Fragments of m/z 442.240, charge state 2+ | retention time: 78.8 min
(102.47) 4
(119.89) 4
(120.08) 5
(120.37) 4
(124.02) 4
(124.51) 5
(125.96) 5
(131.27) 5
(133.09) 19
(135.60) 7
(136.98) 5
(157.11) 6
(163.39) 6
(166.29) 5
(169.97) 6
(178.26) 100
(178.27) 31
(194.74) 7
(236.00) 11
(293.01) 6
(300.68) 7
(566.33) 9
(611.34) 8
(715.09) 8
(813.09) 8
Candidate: GSKEGLHR, 60%
Neutral mass: 882.465 Da
Marked peaks: [(611.34, "y5")]

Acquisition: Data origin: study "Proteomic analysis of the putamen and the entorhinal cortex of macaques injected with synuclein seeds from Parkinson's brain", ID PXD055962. The proteins were cleaved with trypsin. Acquisition details: instrument Orbitrap Fusion Lumos, fragmentation HCD.